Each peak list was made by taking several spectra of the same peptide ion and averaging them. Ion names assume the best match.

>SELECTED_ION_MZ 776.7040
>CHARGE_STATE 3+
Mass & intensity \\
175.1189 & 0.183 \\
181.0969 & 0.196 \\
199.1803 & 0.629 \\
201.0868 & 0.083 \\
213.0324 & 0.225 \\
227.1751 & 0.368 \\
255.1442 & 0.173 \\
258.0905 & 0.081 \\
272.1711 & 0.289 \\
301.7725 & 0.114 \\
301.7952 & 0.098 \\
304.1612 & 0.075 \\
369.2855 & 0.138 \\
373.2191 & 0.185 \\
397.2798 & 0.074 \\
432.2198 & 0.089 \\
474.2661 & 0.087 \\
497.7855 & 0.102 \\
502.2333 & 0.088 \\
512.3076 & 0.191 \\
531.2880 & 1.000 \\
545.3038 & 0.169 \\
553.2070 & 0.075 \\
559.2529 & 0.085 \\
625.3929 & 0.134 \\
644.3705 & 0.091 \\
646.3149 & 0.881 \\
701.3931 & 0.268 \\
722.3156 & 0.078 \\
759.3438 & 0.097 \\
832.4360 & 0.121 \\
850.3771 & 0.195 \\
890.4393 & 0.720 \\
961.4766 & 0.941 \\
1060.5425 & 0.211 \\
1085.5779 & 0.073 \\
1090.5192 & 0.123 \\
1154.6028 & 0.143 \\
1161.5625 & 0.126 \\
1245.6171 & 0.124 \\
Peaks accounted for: y5+ at 531.2880, y9+ at 961.4766, y6+ at 646.3149, y8+ at 890.4393, a2+ at 199.1803, b2+ at 227.1751, y2+ at 272.1711, y10+ at 1060.5425, b5+ at 512.3076, y3+ at 373.2191, y1+ at 175.1189, y2-NH3+ at 255.1442, a4+ at 369.2855, b6+ at 625.3929, y7-H2O+ at 759.3438, y4+ at 474.2661, b4+ at 397.2798
Candidates, best first:
  IIGIDLGTT[+79.9663]NSCVAIMDGTTPR [35%]
  IIGIDLGT[+79.9663]TNSCVAIMDGTTPR [30%]
  IIGIDLGTTNS[+79.9663]CVAIMDGTTPR [30%]
Protein's organism: Escherichia coli

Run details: Taxon: Escherichia coli. The technique used to fragment the peptides was HCD.